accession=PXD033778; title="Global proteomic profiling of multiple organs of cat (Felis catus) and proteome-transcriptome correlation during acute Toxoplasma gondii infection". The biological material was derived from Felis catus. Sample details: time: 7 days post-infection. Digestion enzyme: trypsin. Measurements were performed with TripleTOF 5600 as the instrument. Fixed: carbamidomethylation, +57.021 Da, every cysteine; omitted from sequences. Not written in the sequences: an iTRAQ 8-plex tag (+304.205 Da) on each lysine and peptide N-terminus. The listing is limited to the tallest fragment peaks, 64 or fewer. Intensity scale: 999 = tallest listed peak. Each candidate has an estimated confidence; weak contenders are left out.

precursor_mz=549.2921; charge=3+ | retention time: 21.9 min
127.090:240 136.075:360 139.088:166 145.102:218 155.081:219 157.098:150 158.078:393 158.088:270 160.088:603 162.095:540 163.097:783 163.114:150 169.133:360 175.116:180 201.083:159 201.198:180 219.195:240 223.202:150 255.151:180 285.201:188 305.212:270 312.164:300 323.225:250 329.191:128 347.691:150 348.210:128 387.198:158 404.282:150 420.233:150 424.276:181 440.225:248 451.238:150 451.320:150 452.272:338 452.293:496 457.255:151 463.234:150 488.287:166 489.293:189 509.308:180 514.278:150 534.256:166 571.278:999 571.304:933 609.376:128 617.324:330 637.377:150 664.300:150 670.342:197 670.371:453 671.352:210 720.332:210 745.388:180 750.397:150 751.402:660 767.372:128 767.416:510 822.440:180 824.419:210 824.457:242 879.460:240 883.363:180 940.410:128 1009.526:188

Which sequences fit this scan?
FGQGGAGPVGGQGPR (confidence 0.99)

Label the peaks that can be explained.
y6 571.304
b5 751.402
y8 767.416
y7 670.371
b1 452.272
y3-NH3 312.164
whole tag 305.212
y4-NH3 440.225
b7 879.460
y12 1009.526
b6 822.440
y1 175.116
b2 509.308
y4 457.255
y5 514.278
y8-NH3 750.397
y3 329.191
a3 609.376

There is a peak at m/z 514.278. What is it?
Ion: y5. m/z: 514.278. Corresponds to the last 5 residues (GQGPR), charge 1+.

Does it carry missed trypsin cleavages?
None were missed.

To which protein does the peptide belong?
RRM domain-containing protein (SFPQ, A0ABI7ZG06), residues 661 to 675.